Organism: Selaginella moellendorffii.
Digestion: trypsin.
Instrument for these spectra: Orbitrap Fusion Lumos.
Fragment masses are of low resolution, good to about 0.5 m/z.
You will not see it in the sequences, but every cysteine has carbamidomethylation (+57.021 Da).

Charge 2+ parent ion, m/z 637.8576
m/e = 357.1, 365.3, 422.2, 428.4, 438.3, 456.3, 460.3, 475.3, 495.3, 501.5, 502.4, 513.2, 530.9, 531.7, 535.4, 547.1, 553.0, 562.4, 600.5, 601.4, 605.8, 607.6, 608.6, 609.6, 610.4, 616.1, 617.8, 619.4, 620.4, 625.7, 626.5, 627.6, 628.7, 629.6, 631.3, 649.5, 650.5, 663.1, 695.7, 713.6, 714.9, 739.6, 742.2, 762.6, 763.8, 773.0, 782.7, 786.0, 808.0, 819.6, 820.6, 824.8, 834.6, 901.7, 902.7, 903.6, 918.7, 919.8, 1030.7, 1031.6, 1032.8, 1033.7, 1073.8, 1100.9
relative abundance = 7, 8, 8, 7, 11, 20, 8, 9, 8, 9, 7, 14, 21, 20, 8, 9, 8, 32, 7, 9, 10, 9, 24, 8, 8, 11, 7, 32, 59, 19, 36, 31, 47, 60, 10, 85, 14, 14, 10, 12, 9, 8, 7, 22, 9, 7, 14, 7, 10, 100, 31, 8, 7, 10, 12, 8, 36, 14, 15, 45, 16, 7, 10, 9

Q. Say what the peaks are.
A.
428.4	a(5)
438.3	b(5)-H2O
456.3	b(5)
475.3	y(4)
495.3	b(6)-H2O
553.0	y(11)(2+)
562.4	y(5)
600.5	y(12)-H2O(2+)
626.5	b(7)
628.7	p-H2O(2+)
649.5	y(6)
650.5	y(6) M+1
713.6	b(8)
762.6	y(7)
763.8	y(7) M+1
819.6	y(8)
820.6	y(8) M+1
918.7	y(9)
919.8	y(9) M+1

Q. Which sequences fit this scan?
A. GLSVVGISSNSVR - near certain

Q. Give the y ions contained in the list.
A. y4, y5, y6, y7, y8, y9 and y11.

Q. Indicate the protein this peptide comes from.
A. Thioredoxin domain-containing protein (SELMODRAFT_118659, D8SK77), residues 28 to 40 (other genes whose proteins hold it: 1).

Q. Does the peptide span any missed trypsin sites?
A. No missed sites.

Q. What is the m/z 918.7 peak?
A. m/z 918.7 is identified as y(9), representing the last 9 residues (VGISSNSVR), charge 1+.